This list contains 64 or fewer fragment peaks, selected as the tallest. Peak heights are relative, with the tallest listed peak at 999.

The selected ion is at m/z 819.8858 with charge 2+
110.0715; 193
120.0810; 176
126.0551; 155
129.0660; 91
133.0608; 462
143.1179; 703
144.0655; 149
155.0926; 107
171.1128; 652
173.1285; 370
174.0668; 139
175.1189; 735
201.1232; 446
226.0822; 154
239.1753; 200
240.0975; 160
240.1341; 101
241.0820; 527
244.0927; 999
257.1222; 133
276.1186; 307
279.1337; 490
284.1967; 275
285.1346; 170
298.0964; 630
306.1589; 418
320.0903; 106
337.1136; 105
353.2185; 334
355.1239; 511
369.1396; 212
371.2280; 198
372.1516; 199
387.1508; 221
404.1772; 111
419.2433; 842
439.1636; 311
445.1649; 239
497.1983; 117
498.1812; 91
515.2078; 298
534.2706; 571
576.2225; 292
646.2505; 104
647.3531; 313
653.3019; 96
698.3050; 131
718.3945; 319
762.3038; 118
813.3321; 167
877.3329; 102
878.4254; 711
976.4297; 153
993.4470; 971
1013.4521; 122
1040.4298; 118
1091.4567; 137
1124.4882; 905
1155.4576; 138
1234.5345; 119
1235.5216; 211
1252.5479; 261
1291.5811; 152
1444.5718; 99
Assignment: GLLSLDGM[Oxidation]LFHC[Carbamidomethyl]PY
Assignment confidence: high
Elemental formula: C74H111N17O21S2
Precursor error: -0.7 ppm
Matched intensity: 24%
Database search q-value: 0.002
Protein match: Hydroxymethylglutaryl-CoA synthase (LOC118266306, A0A9R0D023)
Protein positions: 240-253
Measured neutral mass: 1637.757 Da
Cleavage: one end was not made by the enzyme
Residues whose order the peaks leave open: G1-L2, G7-F10, P13-Y14
Fragment assignments:
mz,ion
143.1179,a2
171.1128,b2
279.1337,y2
353.2185,b4-H2O
439.1636,y3
576.2225,y4
284.1967,b3
445.1649,int FHC[Carbamidomethyl]
371.2280,b4
110.0715,imm(H)
120.0810,imm(F)
976.4297,y8-CH4SO
1291.5811,y11-CH4SO
1155.4576,y9
1091.4567,y9-CH4SO
1040.4298,y8
320.0903,int DGM[Oxidation]

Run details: The study's record names Spodoptera frugiperda and Trichoplusia ni. Proteins were proteolysed with trypsin. Fragment peaks have been charge-reduced to 1+ wherever their charge could be determined.